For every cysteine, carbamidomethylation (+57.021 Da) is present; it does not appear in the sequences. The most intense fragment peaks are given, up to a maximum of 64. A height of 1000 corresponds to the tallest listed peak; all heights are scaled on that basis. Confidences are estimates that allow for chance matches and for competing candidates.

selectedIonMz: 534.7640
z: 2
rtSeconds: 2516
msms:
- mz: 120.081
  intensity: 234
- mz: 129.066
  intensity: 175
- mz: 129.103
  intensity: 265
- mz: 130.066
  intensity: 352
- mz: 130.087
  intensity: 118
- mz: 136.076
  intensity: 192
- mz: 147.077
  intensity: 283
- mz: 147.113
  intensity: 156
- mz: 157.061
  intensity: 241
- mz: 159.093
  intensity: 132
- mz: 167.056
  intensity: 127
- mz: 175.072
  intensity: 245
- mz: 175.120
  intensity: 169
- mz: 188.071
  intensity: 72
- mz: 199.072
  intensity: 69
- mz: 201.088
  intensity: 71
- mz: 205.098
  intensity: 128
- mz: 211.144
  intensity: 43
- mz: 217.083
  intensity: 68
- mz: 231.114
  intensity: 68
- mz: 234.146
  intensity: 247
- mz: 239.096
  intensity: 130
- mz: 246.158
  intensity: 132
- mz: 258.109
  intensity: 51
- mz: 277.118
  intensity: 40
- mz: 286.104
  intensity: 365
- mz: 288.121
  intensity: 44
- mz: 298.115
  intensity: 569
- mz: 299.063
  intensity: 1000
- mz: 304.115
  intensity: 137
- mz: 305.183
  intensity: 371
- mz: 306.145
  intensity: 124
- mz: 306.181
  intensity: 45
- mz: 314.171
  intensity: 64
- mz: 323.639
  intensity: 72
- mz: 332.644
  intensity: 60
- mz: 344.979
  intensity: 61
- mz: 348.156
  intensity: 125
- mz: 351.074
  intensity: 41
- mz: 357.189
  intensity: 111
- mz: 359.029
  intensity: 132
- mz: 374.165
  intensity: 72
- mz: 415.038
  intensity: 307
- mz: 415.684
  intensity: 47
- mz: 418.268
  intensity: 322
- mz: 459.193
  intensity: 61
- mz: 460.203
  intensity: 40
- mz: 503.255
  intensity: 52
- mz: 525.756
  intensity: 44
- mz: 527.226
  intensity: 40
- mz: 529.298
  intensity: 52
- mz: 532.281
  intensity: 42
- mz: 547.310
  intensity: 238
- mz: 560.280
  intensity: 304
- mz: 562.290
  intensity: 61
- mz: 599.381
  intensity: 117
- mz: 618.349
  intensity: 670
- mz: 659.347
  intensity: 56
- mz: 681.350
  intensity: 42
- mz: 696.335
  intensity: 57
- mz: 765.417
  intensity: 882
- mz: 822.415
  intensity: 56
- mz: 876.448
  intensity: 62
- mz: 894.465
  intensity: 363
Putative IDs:
1) SSEFAEIASK, probability 0.99
Chemical formula: C46H73N11O18
Precursor mass error: -0.1 ppm
Backbone bonds with an ion: 8 of 9
Observed mass: 1067.513 Da
Order taken from the database: none
Assignments: 120.081 imm(F) | 129.103 y1-18 | 130.087 y1-17 | 147.077 a2 | 147.113 y1 | 157.061 b2-18 | 175.072 b2 | 199.072 int. SE-18 | 201.088 int. AE | 217.083 int. SE | 234.146 y2 | 277.118 int. EF | 286.104 b3-18 | 304.115 b3 | 305.183 y3 | 314.171 int. AEI | 348.156 int. EFA | 418.268 y4 | 525.756 parent-18^2+ | 529.298 y5-18 | 547.310 y5 | 618.349 y6 | 765.417 y7 | 876.448 y8-18 | 894.465 y8

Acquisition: Enzyme used for proteolysis: trypsin. Mass spectrometer Q Exactive, fragmentation HCD.